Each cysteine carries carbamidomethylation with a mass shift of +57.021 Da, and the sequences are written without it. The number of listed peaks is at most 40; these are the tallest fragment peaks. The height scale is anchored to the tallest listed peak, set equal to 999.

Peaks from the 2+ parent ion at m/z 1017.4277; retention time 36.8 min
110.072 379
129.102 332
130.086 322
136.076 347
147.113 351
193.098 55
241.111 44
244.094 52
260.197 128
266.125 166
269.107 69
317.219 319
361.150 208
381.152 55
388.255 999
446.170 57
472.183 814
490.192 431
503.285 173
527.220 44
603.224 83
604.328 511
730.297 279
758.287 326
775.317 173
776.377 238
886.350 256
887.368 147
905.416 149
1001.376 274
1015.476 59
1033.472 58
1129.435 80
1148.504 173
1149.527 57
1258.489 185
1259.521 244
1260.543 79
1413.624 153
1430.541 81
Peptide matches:
* (-17.03)-QGGYTMHQDQEGDTDAGLK	firm
Molecular formula: C83H124N24O34S
Error: -1.2 ppm
Matched intensity: 88%
Cleavages seen: 13 of 18
From protein: Microtubule-associated protein tau (MAPT, P10636)
Residues whose order the peaks leave open: Q1-T5, G12-D13
Assignments: 147.113 y1, 260.197 y2, 317.219 y3, 388.255 y4, 503.285 y5, 604.328 y6, 776.377 y8, 905.416 y9, 1033.472 y10, 1148.504 y11, 1413.624 y13, 490.192 b5, 758.287 b7, 886.350 b8, 1001.376 b9, 1129.435 b10, 1258.489 b11, 1430.541 b13, 129.102 y1-18, 130.086 y1-17, 1015.476 y10-18, 472.183 b5-18, 603.224 b6-18, 730.297 a7, 241.111 MH-28 internal, 244.094 QD internal, 266.125 HQ internal, 269.107 MH internal, 381.152 HQD internal, 110.072 immonium H, 136.076 immonium Y

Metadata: Organism: Homo sapiens. MS2 fragmentation method: HCD.